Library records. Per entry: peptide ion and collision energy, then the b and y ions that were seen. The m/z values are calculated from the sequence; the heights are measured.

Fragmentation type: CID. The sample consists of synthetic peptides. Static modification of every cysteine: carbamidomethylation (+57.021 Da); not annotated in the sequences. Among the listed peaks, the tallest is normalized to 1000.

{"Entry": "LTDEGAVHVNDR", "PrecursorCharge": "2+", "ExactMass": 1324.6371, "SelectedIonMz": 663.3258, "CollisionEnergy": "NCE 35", "mass_to_charge": [215.139, 290.146, 330.166, 370.196, 404.189, 405.714, 434.225, 459.209, 498.746, 503.257, 516.230, 556.260, 587.267, 606.784, 640.316, 686.336, 739.385, 810.422, 823.394, 867.443, 922.463, 996.486, 1036.506, 1111.513, 1151.533], "intensity": [20, 20, 40, 20, 210, 50, 90, 40, 230, 310, 20, 260, 80, 260, 1000, 70, 400, 140, 180, 370, 170, 70, 30, 130, 110], "annotation": ["b2", "y2", "b3", "y6(2+)", "y3", "y7(2+)", "y8(2+)", "b4", "y9(2+)", "y4", "b5", "y10(2+)", "b6", "y11(2+)", "y5", "b7", "y6", "y7", "b8", "y8", "b9", "y9", "b10", "y10", "b11"]}

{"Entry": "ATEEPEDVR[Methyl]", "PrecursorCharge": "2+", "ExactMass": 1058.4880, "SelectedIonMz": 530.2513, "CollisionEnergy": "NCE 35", "mass_to_charge": [173.092, 189.135, 288.203, 302.135, 315.166, 403.230, 431.177, 444.209, 494.733, 629.325, 657.273, 758.368, 772.300, 871.368, 887.411], "intensity": [50, 30, 190, 40, 200, 70, 450, 220, 80, 1000, 10, 250, 130, 30, 180], "annotation": ["b2", "y1", "y2", "b3", "y5(2+)", "y3", "b4", "y7(2+)", "y8(2+)", "y5", "b6", "y6", "b7", "b8", "y7"]}

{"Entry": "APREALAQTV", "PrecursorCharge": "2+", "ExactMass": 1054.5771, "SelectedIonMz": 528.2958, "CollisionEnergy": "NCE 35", "mass_to_charge": [219.134, 325.198, 347.193, 355.203, 418.230, 419.233, 454.241, 469.756, 492.777, 638.362, 709.399, 837.458, 938.505], "intensity": [465, 47, 140, 23, 93, 186, 70, 1000, 70, 372, 419, 954, 47], "annotation": ["y2", "b3", "y3", "b7(2+)", "y4", "b8(2+)", "b4", "b9(2+)", "y9(2+)", "b6", "b7", "b8", "b9"]}

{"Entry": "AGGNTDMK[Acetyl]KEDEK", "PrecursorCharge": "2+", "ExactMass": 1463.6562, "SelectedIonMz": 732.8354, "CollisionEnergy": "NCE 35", "mass_to_charge": [276.155, 300.130, 391.182, 401.178, 475.237, 516.205, 520.225, 583.274, 595.261, 640.295, 647.245, 648.320, 659.783, 668.806, 697.317, 817.351, 818.425, 945.446, 949.466, 1064.493, 1074.488, 1165.541, 1189.515, 1318.558, 1336.605], "intensity": [250, 30, 100, 30, 10, 100, 180, 70, 30, 80, 30, 250, 70, 290, 170, 70, 170, 60, 380, 230, 110, 110, 1000, 180, 60], "annotation": ["y2", "b4", "y3", "b5", "y7(2+)", "b6", "y4", "y9(2+)", "b11(2+)", "y10(2+)", "b7", "y5", "b12(2+)", "y11(2+)", "y12(2+)", "b8", "y6", "b9", "y7", "y8", "b10", "y9", "b11", "b12", "y11"]}

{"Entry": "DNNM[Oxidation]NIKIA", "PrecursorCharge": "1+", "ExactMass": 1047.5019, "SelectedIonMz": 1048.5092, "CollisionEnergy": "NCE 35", "mass_to_charge": [444.318, 491.155, 558.361, 605.198, 705.396, 718.282, 819.439, 846.377, 933.482, 959.461], "intensity": [20, 30, 30, 40, 20, 370, 40, 90, 890, 1000], "annotation": ["y4", "b4", "y5", "b5", "y6", "b6", "y7", "b7", "y8", "b8"]}

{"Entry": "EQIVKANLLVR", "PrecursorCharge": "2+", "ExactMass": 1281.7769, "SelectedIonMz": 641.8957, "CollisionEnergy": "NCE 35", "mass_to_charge": [258.108, 274.187, 343.221, 371.193, 387.271, 407.269, 456.803, 470.261, 500.355, 505.306, 513.345, 577.374, 598.356, 614.398, 669.393, 685.436, 783.436, 813.531, 896.520, 912.599, 1009.604, 1025.683, 1108.672], "intensity": [210, 60, 10, 210, 90, 140, 160, 100, 70, 20, 390, 380, 40, 360, 70, 990, 20, 1000, 40, 680, 30, 270, 60], "annotation": ["b2", "y2", "y6(2+)", "b3", "y3", "y7(2+)", "y8(2+)", "b4", "y4", "b9(2+)", "y9(2+)", "y10(2+)", "b5", "y5", "b6", "y6", "b7", "y7", "b8", "y8", "b9", "y9", "b10"]}

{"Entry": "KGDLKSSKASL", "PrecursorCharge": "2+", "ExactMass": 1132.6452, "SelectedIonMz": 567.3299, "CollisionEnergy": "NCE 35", "mass_to_charge": [219.134, 271.668, 301.151, 414.235, 417.258, 418.266, 422.748, 458.267, 474.772, 501.783, 503.282, 505.298, 542.330, 592.330, 716.394, 720.425, 833.509, 844.489, 915.526, 948.536, 1005.557], "intensity": [157, 39, 294, 157, 98, 157, 157, 471, 39, 1000, 529, 78, 392, 274, 157, 177, 373, 294, 137, 59, 314], "annotation": ["y2", "b5(2+)", "b3", "b4", "y8(2+)", "y4", "b8(2+)", "b9(2+)", "y9(2+)", "b10(2+)", "y10(2+)", "y5", "b5", "y6", "b7", "y7", "y8", "b8", "b9", "y9", "y10"]}

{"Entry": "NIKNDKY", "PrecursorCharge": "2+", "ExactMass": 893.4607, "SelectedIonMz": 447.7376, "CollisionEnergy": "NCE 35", "mass_to_charge": [182.081, 228.134, 293.153, 310.176, 334.174, 356.229, 357.201, 390.716, 425.203, 470.272, 539.246, 585.299, 667.341, 713.394, 780.425], "intensity": [315, 261, 22, 217, 228, 76, 337, 207, 413, 43, 250, 261, 1000, 424, 54], "annotation": ["y1", "b2", "b5(2+)", "y2", "y5(2+)", "b3", "b6(2+)", "y6(2+)", "y3", "b4", "y4", "b5", "y5", "b6", "y6"]}

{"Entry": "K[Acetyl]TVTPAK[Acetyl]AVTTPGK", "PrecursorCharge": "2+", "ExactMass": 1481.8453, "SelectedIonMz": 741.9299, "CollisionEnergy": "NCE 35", "mass_to_charge": [272.160, 301.187, 371.229, 402.235, 472.277, 503.282, 506.295, 556.819, 602.351, 606.353, 640.366, 673.388, 810.472, 843.493, 881.509, 914.531, 980.578, 1011.583, 1081.625, 1112.631, 1182.673, 1211.699, 1312.747, 1336.747], "intensity": [90, 200, 150, 90, 170, 110, 40, 20, 70, 10, 20, 100, 40, 40, 30, 20, 80, 1000, 60, 550, 140, 260, 20, 10], "annotation": ["b2", "y3", "b3", "y4", "b4", "y5", "y10(2+)", "y11(2+)", "y6", "y12(2+)", "b6", "y7", "b7", "y8", "b8", "y9", "b9", "y10", "b10", "y11", "b11", "y12", "y13", "b13"]}

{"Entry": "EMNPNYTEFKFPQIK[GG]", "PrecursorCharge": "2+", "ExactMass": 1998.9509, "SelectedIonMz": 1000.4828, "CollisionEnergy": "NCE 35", "mass_to_charge": [374.240, 375.133, 472.186, 502.298, 511.295, 575.816, 586.229, 599.351, 626.340, 627.777, 701.311, 707.872, 746.420, 749.292, 749.837, 764.893, 813.867, 850.340, 870.441, 874.515, 979.383, 1021.583, 1126.451, 1150.625, 1251.673, 1254.546, 1401.614, 1414.737, 1498.667, 1528.779, 1625.832, 1626.726, 1739.875], "intensity": [240, 70, 20, 20, 10, 10, 20, 1000, 10, 10, 20, 20, 510, 130, 30, 30, 900, 110, 500, 410, 190, 400, 150, 250, 630, 90, 470, 120, 20, 30, 170, 250, 270], "annotation": ["y2", "b3", "b4", "y3", "y7(2+)", "y8(2+)", "b5", "y4", "y9(2+)", "b10(2+)", "b11(2+)", "y10(2+)", "y5", "b6", "b12(2+)", "y11(2+)", "b13(2+)", "b7", "y13(2+)", "y6", "b8", "y7", "b9", "y8", "y9", "b10", "b11", "y10", "b12", "y11", "y12", "b13", "y13"]}

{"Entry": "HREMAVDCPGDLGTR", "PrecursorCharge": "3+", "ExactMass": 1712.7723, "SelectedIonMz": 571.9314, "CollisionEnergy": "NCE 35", "mass_to_charge": [276.167, 277.629, 294.167, 313.147, 333.188, 358.190, 362.682, 420.195, 438.206, 446.272, 495.719, 500.210, 545.253, 548.737, 554.250, 561.299, 618.321, 625.287, 634.761, 691.303, 715.373, 719.814, 724.356, 770.338, 788.864, 839.383, 875.404, 990.431, 999.414], "intensity": [50, 20, 20, 60, 80, 410, 100, 460, 280, 150, 30, 1000, 40, 70, 90, 70, 150, 90, 220, 100, 800, 20, 140, 20, 20, 170, 180, 80, 120], "annotation": ["y2", "b4(2+)", "b2", "b5(2+)", "y3", "y7(2+)", "b6(2+)", "b7(2+)", "y8(2+)", "y4", "y9(2+)", "b8(2+)", "y10(2+)", "b9(2+)", "b4", "y5", "y6", "b5", "b11(2+)", "b12(2+)", "y7", "b13(2+)", "b6", "b14(2+)", "y14(2+)", "b7", "y8", "y9", "b8"]}

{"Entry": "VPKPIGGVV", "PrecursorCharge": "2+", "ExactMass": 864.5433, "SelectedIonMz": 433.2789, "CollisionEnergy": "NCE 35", "mass_to_charge": [197.128, 217.155, 325.223, 331.198, 374.739, 383.745, 535.360, 541.334, 592.382, 649.403, 669.429, 748.472, 766.482], "intensity": [40, 20, 100, 10, 440, 1000, 60, 100, 20, 120, 150, 310, 170], "annotation": ["b2", "y2", "b3", "y4", "b8(2+)", "y8(2+)", "b5", "y6", "b6", "b7", "y7", "b8", "y8"]}

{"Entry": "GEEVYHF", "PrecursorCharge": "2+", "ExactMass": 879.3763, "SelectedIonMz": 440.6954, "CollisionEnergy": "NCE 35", "mass_to_charge": [166.086, 187.071, 303.145, 316.114, 347.663, 358.156, 412.185, 415.182, 466.208, 565.277, 578.246, 694.320, 715.305], "intensity": [40, 480, 60, 180, 80, 10, 130, 260, 360, 310, 50, 1000, 60], "annotation": ["y1", "b2", "y2", "b3", "y5(2+)", "b6(2+)", "y6(2+)", "b4", "y3", "y4", "b5", "y5", "b6"]}

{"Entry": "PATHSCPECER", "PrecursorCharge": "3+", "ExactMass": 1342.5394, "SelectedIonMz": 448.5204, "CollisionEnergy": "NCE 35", "mass_to_charge": [169.097, 175.119, 204.106, 232.600, 247.622, 270.145, 304.162, 327.637, 345.647, 376.163, 407.204, 425.663, 440.685, 464.192, 469.179, 494.236, 520.700, 537.708, 585.221, 588.232, 593.235, 623.751, 654.266, 690.288, 850.318, 880.362, 937.350], "intensity": [30, 50, 50, 20, 80, 10, 170, 450, 940, 40, 180, 150, 210, 300, 60, 60, 40, 50, 60, 200, 120, 430, 210, 1000, 30, 10, 40], "annotation": ["b2", "y1", "b4(2+)", "y3(2+)", "b5(2+)", "b3", "y2", "b6(2+)", "y5(2+)", "b7(2+)", "b4", "y6(2+)", "b8(2+)", "y3", "y7(2+)", "b5", "b9(2+)", "y8(2+)", "b10(2+)", "y9(2+)", "y4", "y10(2+)", "b6", "y5", "y6", "b8", "y7"]}